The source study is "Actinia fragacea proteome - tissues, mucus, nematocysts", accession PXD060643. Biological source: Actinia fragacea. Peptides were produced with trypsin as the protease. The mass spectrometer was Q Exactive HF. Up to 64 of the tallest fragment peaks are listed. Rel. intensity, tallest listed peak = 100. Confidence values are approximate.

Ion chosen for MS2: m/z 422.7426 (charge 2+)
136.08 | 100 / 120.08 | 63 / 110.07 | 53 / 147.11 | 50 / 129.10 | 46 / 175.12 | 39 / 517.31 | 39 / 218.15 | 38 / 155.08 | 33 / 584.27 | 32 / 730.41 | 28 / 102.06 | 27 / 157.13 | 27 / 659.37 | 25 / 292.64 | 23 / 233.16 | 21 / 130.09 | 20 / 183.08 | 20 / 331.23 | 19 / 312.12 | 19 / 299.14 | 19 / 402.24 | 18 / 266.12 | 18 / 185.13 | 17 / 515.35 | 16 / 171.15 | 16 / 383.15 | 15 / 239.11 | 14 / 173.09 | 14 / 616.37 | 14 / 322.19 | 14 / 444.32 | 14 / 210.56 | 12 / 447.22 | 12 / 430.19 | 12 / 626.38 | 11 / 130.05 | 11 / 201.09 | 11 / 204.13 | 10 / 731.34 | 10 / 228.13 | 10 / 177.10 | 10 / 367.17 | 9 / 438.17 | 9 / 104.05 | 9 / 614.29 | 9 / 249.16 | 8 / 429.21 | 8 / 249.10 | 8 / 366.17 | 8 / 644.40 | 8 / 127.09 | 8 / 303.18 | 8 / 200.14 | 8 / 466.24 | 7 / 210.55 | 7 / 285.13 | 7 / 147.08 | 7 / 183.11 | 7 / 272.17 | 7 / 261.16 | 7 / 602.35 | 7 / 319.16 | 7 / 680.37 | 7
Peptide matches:
1. EAEAIIAK (confidence 99%)
PTMs: none; Calculated monoisotopic mass: 843.4702 Da; Precursor mass error: +0.5 ppm; Cleavages seen: 6 of 7; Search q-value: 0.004; Protein match: Stomatin-like protein 2, mitochondrial (LOC116297468, A0A6P8IA31); Protein positions: 254-261; Precursor neutral mass: 843.471 Da; Stretches of unproven order: E1-A2
Marked peaks: 147.11 [y1], 218.15 [y2], 331.23 [y3], 444.32 [y4], 515.35 [y5], 644.40 [y6], 201.09 [b2], 129.10 [y1-H2O], 130.09 [y1-NH3], 200.14 [y2-H2O], 626.38 [y6-H2O], 183.08 [b2-H2O], 312.12 [b3-H2O], 383.15 [b4-H2O], 680.37 [b7-H2O], 102.06 [a1], 173.09 [a2]